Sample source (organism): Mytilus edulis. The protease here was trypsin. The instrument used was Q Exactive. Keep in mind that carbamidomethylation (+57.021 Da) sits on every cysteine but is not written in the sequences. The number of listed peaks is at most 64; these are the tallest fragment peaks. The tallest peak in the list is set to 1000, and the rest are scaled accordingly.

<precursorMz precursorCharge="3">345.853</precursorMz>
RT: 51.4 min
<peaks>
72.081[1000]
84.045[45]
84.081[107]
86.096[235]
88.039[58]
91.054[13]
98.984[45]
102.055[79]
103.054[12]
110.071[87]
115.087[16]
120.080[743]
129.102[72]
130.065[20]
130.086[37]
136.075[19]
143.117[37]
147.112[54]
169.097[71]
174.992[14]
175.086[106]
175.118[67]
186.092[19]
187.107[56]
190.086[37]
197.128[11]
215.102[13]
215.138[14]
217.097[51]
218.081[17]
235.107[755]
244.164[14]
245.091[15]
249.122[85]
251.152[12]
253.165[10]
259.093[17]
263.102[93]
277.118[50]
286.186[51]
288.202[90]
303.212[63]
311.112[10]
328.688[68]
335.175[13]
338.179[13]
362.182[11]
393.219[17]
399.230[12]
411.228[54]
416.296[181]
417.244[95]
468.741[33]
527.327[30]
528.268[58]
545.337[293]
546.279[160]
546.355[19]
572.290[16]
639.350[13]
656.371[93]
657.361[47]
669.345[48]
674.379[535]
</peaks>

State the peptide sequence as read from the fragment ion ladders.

At charge 3+, a precursor m/z of 345.853 gives a neutral mass of 1034.537 Da.

In the y series, reading runs from the C-terminus and begins at water plus a proton (19.018):
y1 147.112: +128.094 = K
y2 303.212: +156.100 = R
y3 416.296: +113.084 = L/I
y4 545.337: +129.041 = E
y5 674.379: +129.042 = E
Going from the last y ion to the whole peptide (MH+): 361.17 = unidentified residues

The steps fix [361.17]EELRK, where a mass stands for residues that they leave open. Read L as L or I.

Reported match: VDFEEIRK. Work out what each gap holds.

- VDF: calculated 361.164, observed 361.17
Total: 1034.540 Da calculated, 1034.537 Da from the precursor.

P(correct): 99%
Peak assignments: 147.112 (y1) | 303.212 (y2) | 416.296 (y3) | 545.337 (y4) | 674.379 (y5) | 411.228 (y6(2+)) | 468.741 (y7(2+)) | 215.102 (b2) | 129.102 (y1-H2O) | 130.086 (y1-NH3) | 286.186 (y2-NH3) | 527.327 (y4-H2O) | 656.371 (y5-H2O) | 328.688 (y5-H2O(2+)) | 187.107 (a2) | 235.107 (internal DF-CO) | 249.122 (internal FE-CO) | 259.093 (internal EE) | 263.102 (internal DF) | 277.118 (internal FE) | 72.081 (immonium V) | 84.045 (immonium E-H2O) | 84.081 (immonium K-NH3) | 86.096 (immonium L/I) | 88.039 (immonium D) | 102.055 (immonium E) | 120.080 (immonium F)